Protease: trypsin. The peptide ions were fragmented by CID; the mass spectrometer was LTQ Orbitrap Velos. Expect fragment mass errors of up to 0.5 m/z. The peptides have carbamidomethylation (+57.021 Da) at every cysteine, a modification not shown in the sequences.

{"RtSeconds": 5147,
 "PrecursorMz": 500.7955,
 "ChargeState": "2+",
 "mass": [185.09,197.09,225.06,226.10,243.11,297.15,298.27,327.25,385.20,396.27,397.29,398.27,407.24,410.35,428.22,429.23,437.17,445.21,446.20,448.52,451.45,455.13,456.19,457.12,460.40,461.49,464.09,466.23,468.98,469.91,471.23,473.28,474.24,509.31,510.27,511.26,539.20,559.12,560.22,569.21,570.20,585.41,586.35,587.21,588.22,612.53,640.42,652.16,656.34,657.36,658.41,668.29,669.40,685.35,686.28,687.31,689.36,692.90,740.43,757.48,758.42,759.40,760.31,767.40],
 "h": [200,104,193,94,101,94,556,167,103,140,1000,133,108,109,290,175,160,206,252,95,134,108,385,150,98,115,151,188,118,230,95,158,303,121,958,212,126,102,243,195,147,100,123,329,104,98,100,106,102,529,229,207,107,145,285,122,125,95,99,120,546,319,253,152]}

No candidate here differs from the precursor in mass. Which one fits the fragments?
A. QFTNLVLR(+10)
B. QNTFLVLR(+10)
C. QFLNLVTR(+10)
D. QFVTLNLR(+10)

B

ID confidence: near certain, 99%
Peak labels: y1 = 185.09 | y2 = 298.27 | y3 = 397.29 | y4 = 510.27 | y5 = 657.36 | y6 = 758.42 | b2 = 243.11 | y6-H2O = 740.43 | b2-H2O = 225.06 | b5-NH3 = 587.21 | b6-H2O = 685.35 | b6-NH3 = 686.28 | y3 isotope = 398.27 | y4 isotope = 511.26 | b5-NH3 isotope = 588.22 | y5 isotope = 658.41 | b6-NH3 isotope = 687.31 | y6 isotope = 759.40